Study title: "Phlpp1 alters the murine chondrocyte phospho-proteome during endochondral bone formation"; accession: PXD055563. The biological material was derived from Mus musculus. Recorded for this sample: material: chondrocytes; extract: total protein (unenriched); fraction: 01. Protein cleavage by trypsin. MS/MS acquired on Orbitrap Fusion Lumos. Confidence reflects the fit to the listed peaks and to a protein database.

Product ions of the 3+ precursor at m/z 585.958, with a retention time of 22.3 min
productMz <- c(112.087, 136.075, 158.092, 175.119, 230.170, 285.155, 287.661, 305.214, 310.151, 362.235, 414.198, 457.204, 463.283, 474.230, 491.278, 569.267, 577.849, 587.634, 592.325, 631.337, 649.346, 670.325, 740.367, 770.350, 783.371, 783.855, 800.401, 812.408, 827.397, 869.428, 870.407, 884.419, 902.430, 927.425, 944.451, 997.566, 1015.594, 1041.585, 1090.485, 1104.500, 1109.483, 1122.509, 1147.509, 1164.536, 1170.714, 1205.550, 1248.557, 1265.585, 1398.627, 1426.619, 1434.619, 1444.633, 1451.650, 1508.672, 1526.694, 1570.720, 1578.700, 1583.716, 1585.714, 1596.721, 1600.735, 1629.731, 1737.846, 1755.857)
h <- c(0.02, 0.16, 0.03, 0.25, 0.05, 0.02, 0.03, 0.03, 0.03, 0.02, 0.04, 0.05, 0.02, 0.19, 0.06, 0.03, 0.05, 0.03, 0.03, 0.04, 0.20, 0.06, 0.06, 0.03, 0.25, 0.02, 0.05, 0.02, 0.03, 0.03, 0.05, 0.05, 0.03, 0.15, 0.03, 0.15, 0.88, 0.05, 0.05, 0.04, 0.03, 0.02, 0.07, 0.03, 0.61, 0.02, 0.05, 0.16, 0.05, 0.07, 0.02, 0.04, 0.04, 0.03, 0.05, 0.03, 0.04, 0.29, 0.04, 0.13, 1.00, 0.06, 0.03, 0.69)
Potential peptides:
#1 (tmtpro)-GETGYGSP(ox)GRP(ox)GER (prob. 75%)
Fragment assignments:
- 112.087: imm(R-NH3)
- 136.075: imm(Y)
- 158.092: y1-NH3
- 175.119: y1
- 305.214: cleaved tag
- 362.235: b1
- 457.204: y4-NH3
- 463.283: a2
- 474.230: y4
- 491.278: b2
- 592.325: b3
- 631.337: b4-H2O
- 649.346: b4
- 670.325: y6-NH3
- 783.371: y7-NH3
- 800.401: y7
- 812.408: b5
- 869.428: b6
- 870.407: y8-NH3
- 927.425: y9-NH3
- 944.451: y9
- 1090.485: y10-NH3
- 1147.509: y11-NH3
- 1164.536: y11
- 1248.557: y12-NH3
- 1265.585: y12
- 1755.857: prec